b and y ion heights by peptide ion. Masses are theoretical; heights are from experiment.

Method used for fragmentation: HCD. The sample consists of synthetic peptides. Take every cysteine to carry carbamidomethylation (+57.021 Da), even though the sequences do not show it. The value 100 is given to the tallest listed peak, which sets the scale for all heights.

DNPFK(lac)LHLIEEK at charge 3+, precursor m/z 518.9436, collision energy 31
147.113 32 y1
230.077 42 b2
259.645 1 y4++
276.155 34 y2
316.187 5 y5++
327.130 1 b3
384.716 4 y6++
394.203 1 b6++
405.198 19 y3
441.258 11 y7++
462.732 1 b7++
541.316 22 y8++
614.850 28 y9++
631.366 21 y5
663.377 100 y10++
768.425 10 y6
881.509 26 y7
924.457 1 b7
1081.625 16 y8
1228.694 4 y9

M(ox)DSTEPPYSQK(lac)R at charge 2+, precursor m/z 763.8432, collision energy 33
175.119 10 y1
263.070 92 b2
350.102 27 b3
375.235 17 y2
425.725 5 y6++
451.149 7 b4
474.251 21 y7++
503.294 2 y3
580.192 7 b5
590.326 7 y4
677.245 2 b6
753.389 4 y5
850.442 15 y6
947.495 100 y7
1024.393 1 b9
1076.537 9 y8
1177.585 9 y9
1264.617 6 y10
1379.644 2 y11

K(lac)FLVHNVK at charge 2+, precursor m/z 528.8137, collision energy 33
147.113 25 y1
246.181 10 y2
348.192 54 b2
349.205 7 b5++
355.221 2 y6++
360.224 37 y3
406.227 28 b6++
428.756 4 y7++
461.276 50 b3
497.283 77 y4
560.344 7 b4
596.352 57 y5
697.403 10 b5
709.436 100 y6
811.446 16 b6
856.504 53 y7
910.515 9 b7

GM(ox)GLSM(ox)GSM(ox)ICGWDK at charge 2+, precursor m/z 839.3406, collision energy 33
147.113 22 y1
205.064 53 b2
262.086 100 b3
262.140 34 y2
375.170 9 b4
448.219 14 y3
462.202 5 b5
505.241 42 y4
1013.410 7 b10
1069.444 13 y9

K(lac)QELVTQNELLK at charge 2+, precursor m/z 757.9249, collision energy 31
147.113 66 y1
260.197 28 y2
329.182 100 b2
373.281 21 y3
386.216 2 b6++
423.240 2 y7++
458.225 76 b3
502.324 9 y4
507.267 4 b8++
571.309 24 b4
593.838 2 y10++
616.366 17 y5
628.330 4 b10++
670.377 3 b5
744.425 12 y6
771.425 4 b6
845.473 66 y7
899.483 3 b7
944.541 49 y8
1013.526 17 b8
1057.625 28 y9
1142.569 6 b9
1186.668 64 y10
1314.726 7 y11

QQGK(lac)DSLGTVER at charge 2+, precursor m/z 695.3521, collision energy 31
175.119 100 y1
257.124 21 b2
304.162 9 y2
314.146 18 b3
403.230 21 y3
504.278 25 y4
561.299 59 y5
631.323 27 y11++
674.383 56 y6
716.321 5 b6
761.415 61 y7
876.442 33 y8
1086.543 3 b10
1133.580 53 y10
1261.638 1 y11

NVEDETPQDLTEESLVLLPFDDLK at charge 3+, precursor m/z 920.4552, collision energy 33
147.113 8 y1
214.119 19 b2
260.197 12 y2
343.161 11 b3
375.224 6 y3
458.188 6 b4
490.251 8 y4
587.231 11 b5
637.319 5 y5
688.278 18 b6
734.372 100 y6
847.456 36 y7
913.390 4 b8
960.540 32 y8
1059.609 27 y9
1141.501 4 b10
1172.693 6 y10
1242.548 3 b11
1259.725 5 y11

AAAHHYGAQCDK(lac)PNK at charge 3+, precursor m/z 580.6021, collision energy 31
131.081 4 y2++
143.081 37 b2
147.113 28 y1
214.119 3 b3
244.622 3 b5++
261.156 10 y2
279.666 1 y4++
326.154 9 b6++
337.179 10 y5++
351.178 13 b4
354.664 33 b7++
358.208 100 y3
390.183 25 b8++
454.212 26 b9++
488.236 27 b5
516.743 27 y8++
534.227 2 b10++
545.253 1 y9++
558.325 37 y4
651.300 13 b6
673.352 22 y5
708.321 24 b7
779.358 35 b8
907.417 24 b9